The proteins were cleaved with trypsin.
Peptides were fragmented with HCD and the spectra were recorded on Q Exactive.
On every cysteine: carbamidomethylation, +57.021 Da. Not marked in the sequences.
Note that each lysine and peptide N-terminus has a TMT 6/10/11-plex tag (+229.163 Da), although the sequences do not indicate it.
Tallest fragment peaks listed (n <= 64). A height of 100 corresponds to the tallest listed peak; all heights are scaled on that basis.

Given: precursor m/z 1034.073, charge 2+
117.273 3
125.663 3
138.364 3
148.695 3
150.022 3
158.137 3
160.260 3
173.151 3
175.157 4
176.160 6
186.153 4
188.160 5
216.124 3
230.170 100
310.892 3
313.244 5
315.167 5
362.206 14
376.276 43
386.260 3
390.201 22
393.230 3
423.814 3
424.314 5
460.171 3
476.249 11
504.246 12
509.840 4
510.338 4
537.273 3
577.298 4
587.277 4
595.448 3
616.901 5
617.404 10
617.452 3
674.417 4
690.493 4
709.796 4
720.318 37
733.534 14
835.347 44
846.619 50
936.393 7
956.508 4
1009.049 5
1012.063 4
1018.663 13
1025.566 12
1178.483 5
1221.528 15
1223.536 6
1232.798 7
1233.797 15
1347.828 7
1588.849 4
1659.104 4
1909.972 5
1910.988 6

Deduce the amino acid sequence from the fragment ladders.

The precursor at m/z 1034.073, charge 2+, has a neutral mass of 2066.131 Da.

y series, read from the C-terminus, beginning at water plus a proton (19.018):
y1 376.276: +357.258 = K(+229.16)
y2 733.534: +357.258 = K(+229.16)
y3 846.619: +113.085 = L/I
y5 1018.663: +172.044 = a gap that may be D + G (this step gives no order)
y7 1232.798: +214.135 = a gap that may be L/I + T (this step gives no order)
y8 1347.828: +115.030 = D
Final y -> MH+: 719.31 = a gap, not read here

For the b series, read from the N-terminus and start from a proton (1.007):
b1 390.201: +389.194 = C(+57.02) with the terminal +229.16
b2 504.246: +114.045 = N
b4 720.318: +216.072 = a gap that may be D + T, or E + S (this step gives no order)
b5 835.347: +115.029 = D
b6 936.393: +101.046 = T
b? 1221.528: +285.135 = a gap that may be E + R, or V + W (this step gives no order)
Step from the last b ion to MH+ less water: 827.60 = a gap, not read here

Across the two ladders, b 936.393 to the complement of y 1018.663: 113.09 = L/I

Sequence with mass gaps: CN[gap 216.072]DTL[gap 172.044]LKK. Leu and Ile weigh the same, so both are written L.

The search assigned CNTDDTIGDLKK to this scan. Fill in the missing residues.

TD accounts for the 216.072 gap (calc. 216.075).
GD accounts for the 172.044 gap (calc. 172.048).
Whole peptide: calculated 2066.129 Da, measured 2066.131.

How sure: firm
Peak labels: tag ion = 230.170 | y3 = 846.619 | b5 = 835.347 | y1 = 376.276 | b4 = 720.318 | b1 = 390.201 | b9 = 1221.528 | y2 = 733.534 | a1 = 362.206 | y5 = 1018.663 | p-NH3^2 = 1025.566 | b2 = 504.246 | a2 = 476.249 | y7 = 1232.798 | b6 = 936.393 | y8 = 1347.828 | y7^2 = 616.901 | a3 = 577.298 | b3-H2O = 587.277 | y8^2 = 674.417